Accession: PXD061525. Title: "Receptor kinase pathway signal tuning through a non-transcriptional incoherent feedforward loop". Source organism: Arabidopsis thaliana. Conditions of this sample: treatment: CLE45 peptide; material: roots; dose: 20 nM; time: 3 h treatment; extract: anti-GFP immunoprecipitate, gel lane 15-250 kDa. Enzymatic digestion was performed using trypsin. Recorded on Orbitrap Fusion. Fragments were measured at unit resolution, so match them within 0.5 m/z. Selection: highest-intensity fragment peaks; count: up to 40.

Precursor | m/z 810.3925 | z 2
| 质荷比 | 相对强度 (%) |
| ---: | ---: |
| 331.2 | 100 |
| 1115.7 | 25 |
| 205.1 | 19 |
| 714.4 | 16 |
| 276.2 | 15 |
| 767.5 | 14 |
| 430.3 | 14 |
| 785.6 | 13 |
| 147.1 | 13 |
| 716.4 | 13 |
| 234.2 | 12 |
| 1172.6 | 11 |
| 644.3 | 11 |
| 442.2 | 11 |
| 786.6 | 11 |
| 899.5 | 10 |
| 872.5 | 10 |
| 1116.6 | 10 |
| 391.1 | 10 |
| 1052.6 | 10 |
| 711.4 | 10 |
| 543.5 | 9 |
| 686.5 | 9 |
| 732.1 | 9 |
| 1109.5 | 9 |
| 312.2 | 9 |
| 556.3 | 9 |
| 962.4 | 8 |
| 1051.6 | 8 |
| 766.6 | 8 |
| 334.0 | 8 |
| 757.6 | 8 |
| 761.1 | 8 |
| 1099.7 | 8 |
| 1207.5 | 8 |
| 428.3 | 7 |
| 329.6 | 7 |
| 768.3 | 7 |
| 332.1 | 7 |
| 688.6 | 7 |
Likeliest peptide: GM[Oxidation]ADNPM[Oxidation]NTILVPSK, probability 99%
Calculated monoisotopic mass: 1618.7695 Da
Mass error: +0.6 ppm
Share of listed intensity explained: 48%
Bond coverage: 10 of 14
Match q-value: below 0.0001
Precursor neutral mass: 1618.770 Da
Assigned peaks: y3 = 331.2, y10 = 1115.7, b2 = 205.1, b3 = 276.2, y4 = 430.3, y1 = 147.1, y2 = 234.2, b11-H2O = 1172.6, y10+i = 1116.6, b4 = 391.1, y5 = 543.5, y7 = 757.6